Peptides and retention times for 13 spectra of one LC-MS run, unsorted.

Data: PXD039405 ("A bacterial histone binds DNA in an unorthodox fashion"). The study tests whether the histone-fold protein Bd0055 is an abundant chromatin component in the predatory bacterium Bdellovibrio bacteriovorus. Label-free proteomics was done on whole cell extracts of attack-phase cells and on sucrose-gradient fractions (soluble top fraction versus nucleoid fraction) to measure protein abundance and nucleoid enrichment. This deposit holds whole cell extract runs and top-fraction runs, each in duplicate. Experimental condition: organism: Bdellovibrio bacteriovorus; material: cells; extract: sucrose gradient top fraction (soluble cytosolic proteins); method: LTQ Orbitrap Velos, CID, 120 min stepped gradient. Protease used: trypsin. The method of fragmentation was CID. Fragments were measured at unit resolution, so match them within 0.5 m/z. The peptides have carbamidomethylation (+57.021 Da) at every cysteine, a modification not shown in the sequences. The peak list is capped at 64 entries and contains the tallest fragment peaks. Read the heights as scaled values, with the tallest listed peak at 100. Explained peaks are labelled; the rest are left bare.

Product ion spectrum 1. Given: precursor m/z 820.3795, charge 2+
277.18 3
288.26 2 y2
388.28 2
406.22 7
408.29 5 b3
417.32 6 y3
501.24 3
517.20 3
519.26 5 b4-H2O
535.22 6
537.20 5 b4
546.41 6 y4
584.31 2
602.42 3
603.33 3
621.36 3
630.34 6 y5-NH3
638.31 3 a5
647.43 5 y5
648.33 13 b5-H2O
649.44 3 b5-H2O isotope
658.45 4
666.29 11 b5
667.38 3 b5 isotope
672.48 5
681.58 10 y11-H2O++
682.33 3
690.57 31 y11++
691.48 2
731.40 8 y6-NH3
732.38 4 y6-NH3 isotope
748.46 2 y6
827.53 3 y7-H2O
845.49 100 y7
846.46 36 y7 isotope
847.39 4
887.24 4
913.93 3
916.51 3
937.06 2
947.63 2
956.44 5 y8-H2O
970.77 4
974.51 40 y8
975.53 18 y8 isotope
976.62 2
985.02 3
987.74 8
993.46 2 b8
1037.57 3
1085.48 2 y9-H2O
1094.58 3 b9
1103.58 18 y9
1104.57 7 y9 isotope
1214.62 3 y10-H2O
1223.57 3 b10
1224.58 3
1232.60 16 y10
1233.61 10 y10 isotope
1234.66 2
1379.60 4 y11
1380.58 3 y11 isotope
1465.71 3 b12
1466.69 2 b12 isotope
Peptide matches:
  FLM(+15.99)EEEPTTEEIR 0.99
Recorded at 102.5 min

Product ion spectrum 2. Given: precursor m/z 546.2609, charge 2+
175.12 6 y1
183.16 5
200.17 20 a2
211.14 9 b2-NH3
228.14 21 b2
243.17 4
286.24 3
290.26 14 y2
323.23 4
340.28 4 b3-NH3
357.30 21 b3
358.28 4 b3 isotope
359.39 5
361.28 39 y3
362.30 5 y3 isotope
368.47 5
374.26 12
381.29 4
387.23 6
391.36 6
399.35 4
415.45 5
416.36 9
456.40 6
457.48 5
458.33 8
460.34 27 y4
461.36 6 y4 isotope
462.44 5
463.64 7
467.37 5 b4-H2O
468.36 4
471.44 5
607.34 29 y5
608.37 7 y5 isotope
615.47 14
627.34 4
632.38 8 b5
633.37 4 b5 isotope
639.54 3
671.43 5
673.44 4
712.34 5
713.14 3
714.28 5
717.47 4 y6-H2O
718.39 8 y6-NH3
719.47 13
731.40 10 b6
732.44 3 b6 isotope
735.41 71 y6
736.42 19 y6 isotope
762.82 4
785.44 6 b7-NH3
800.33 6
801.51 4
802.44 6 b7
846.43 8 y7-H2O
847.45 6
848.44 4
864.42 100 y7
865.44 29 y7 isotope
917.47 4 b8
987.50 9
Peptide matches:
  NLEQM(+15.99)VADR 0.99
Recorded at 56.9 min

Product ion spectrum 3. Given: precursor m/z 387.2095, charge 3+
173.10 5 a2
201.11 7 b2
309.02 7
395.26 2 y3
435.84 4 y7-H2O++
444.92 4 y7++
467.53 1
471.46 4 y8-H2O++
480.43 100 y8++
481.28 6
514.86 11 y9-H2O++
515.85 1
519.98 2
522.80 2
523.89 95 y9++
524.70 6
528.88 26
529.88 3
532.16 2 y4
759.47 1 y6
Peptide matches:
  LSAEQVHTFK 0.99
Recorded at 49.3 min

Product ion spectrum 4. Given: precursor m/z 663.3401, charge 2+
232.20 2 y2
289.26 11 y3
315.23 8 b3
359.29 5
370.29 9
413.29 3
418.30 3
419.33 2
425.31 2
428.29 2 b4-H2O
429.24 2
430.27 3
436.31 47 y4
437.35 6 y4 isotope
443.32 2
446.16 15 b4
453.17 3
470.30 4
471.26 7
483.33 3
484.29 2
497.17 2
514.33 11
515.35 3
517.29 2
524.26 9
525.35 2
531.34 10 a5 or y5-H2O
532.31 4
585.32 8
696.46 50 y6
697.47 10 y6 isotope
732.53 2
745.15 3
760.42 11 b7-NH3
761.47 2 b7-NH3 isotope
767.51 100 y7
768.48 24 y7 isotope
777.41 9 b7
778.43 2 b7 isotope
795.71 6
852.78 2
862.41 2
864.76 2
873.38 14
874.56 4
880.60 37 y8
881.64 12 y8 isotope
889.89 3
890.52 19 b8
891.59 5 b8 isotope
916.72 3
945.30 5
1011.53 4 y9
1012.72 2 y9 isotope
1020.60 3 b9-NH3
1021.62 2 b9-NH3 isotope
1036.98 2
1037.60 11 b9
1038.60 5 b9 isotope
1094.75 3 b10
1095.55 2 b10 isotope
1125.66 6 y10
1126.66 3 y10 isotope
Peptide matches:
  AENMIAFLFGGR 0.99
Recorded at 133.5 min

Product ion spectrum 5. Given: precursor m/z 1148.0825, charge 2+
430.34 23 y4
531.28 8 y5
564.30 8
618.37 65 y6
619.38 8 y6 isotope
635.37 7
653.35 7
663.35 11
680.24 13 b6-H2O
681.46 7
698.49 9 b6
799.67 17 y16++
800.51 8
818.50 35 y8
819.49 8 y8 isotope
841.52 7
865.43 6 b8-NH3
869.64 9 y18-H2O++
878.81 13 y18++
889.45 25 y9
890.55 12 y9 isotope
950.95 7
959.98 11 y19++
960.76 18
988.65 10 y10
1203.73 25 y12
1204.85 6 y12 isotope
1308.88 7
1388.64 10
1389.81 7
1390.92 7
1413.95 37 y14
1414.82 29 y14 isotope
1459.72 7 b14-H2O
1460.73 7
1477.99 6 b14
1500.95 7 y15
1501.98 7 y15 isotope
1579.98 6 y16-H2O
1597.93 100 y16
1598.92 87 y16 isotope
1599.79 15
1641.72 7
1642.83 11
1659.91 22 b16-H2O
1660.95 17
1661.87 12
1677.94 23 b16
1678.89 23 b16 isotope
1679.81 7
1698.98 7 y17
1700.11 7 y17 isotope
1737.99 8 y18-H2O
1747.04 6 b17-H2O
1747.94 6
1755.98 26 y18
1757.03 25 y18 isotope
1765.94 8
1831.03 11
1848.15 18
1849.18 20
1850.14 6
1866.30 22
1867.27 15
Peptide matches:
  VNYYGTPSPLSQVASISTPDAK 0.99
Recorded at 118.0 min

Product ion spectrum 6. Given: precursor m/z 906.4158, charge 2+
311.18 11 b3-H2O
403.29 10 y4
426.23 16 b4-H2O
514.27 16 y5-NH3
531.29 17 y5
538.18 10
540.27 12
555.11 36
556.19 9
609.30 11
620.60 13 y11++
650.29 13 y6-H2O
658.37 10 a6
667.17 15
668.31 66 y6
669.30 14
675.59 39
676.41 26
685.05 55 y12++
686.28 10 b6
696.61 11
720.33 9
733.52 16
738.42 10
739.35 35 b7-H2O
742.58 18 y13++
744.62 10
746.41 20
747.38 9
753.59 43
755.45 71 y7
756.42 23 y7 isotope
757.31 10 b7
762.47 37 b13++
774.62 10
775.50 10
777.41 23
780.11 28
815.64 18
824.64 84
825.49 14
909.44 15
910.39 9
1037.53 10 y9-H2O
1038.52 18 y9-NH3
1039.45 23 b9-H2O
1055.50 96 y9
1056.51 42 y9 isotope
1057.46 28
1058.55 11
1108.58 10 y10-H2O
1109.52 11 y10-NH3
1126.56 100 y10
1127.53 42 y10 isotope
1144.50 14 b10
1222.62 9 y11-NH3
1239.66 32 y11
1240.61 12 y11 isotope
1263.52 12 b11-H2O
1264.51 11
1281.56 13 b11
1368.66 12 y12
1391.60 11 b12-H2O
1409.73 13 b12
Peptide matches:
  EAQDELAYHSHQNAAK 0.99
Recorded at 35.2 min

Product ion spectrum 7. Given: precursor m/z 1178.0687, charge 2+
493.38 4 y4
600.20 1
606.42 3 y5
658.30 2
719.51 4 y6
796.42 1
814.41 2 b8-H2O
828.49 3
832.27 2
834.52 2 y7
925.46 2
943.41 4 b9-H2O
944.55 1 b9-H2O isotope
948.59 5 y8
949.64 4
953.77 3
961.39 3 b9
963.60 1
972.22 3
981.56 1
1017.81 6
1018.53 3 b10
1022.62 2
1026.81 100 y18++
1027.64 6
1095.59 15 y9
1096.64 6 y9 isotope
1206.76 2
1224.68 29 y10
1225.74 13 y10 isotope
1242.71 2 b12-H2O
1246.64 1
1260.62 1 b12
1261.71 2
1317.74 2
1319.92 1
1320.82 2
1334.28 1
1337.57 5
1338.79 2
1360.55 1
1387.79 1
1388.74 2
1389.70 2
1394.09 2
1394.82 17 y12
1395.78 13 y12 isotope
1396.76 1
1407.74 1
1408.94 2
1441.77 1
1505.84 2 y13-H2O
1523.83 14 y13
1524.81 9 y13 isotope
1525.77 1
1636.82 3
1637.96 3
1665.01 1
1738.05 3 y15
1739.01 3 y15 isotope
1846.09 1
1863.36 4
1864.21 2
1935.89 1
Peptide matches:
  DSTPGCTIEGIEFNDLLAQFK 0.99
Recorded at 138.3 min

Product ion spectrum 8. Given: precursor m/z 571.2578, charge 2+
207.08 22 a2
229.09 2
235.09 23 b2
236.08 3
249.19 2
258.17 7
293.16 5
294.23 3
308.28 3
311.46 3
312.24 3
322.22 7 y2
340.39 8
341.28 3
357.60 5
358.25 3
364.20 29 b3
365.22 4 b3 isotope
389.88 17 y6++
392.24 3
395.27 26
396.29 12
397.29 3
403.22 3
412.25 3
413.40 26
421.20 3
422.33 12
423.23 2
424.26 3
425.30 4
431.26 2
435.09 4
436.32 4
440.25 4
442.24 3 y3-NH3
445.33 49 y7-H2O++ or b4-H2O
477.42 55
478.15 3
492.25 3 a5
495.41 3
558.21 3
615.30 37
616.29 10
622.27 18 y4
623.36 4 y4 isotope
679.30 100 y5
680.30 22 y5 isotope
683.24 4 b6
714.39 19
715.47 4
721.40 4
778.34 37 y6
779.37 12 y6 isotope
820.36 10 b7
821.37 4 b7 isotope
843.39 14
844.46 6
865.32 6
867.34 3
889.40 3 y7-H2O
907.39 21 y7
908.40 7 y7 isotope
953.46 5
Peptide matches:
  AYEVGYHM(+15.99)R 0.99
Recorded at 39.1 min

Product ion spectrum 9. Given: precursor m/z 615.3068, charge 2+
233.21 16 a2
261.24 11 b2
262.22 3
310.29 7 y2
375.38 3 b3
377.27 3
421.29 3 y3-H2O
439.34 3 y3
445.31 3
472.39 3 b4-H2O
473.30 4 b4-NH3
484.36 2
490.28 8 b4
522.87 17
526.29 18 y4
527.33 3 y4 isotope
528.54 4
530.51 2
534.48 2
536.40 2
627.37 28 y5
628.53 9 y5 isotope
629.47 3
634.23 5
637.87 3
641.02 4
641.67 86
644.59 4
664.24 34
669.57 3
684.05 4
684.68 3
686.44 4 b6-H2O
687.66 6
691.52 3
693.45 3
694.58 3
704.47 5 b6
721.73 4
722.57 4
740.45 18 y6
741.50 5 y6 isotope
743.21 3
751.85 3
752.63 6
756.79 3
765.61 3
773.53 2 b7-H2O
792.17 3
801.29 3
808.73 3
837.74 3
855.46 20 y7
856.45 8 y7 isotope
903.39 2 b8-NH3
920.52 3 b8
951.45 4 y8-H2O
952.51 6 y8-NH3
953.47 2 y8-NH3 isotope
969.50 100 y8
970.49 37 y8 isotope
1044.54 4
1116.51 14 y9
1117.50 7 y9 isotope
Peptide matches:
  IFNDLTSEYK 0.99
Recorded at 93.6 min

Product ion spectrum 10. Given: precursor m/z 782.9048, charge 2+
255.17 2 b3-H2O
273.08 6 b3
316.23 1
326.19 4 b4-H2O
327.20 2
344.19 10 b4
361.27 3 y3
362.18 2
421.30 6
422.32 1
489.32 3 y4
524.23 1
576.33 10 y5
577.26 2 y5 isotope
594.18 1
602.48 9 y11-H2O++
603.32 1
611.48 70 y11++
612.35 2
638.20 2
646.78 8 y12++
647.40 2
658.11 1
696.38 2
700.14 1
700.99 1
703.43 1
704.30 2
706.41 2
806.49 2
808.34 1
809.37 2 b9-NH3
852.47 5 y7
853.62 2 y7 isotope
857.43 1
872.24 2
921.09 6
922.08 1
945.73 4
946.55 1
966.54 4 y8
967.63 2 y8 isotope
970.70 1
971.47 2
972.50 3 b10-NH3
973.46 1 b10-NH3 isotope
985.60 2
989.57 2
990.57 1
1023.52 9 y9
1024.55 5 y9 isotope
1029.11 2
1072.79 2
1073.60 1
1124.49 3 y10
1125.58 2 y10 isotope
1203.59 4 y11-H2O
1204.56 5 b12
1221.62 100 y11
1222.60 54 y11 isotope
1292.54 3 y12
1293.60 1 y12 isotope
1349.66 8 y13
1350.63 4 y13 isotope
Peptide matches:
  NTGAPTGNLYSQLTK 0.99
Recorded at 89.1 min

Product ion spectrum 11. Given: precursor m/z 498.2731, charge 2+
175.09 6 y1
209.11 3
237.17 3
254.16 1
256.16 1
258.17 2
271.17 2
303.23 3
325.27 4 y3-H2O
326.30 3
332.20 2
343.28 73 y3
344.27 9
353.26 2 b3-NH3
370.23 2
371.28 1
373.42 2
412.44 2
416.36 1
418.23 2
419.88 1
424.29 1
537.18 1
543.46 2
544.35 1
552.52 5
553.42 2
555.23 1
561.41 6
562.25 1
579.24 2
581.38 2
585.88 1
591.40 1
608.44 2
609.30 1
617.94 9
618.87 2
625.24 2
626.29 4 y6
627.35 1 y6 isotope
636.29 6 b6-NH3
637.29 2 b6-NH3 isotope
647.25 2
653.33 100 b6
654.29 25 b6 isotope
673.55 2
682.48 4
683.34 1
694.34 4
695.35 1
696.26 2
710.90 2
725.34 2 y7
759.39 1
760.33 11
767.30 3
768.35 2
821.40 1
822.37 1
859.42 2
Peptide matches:
  NRVPADPAR 0.98
Recorded at 28.1 min

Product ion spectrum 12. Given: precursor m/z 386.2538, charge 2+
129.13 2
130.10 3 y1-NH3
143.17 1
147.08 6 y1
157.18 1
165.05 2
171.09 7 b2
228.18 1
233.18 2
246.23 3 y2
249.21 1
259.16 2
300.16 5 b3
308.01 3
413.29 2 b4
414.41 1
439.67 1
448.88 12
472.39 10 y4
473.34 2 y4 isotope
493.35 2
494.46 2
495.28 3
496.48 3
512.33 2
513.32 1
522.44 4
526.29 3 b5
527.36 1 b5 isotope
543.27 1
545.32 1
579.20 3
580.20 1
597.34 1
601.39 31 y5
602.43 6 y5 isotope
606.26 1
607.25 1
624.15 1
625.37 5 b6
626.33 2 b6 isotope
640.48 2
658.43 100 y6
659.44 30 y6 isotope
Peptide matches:
  IGEILVK 0.99
Recorded at 70.4 min

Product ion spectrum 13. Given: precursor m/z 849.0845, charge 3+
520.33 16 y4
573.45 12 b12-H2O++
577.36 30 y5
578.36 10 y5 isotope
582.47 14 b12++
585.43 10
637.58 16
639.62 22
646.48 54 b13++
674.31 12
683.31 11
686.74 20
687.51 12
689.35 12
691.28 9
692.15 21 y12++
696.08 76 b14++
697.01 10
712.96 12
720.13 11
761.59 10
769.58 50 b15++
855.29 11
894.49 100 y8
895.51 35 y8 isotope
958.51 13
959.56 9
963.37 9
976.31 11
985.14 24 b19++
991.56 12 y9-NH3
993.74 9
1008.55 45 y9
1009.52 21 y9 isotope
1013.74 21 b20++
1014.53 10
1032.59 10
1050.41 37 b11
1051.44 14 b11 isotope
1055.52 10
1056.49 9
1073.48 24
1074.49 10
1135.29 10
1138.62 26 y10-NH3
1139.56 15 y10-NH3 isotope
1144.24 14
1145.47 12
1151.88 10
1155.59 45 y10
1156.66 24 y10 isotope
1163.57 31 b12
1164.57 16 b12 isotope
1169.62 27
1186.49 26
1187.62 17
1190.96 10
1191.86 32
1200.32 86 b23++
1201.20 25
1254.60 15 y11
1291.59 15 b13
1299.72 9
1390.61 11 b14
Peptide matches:
  ELGAHPDSGDAIQVFNGPYGPYIK 0.99
Recorded at 117.9 min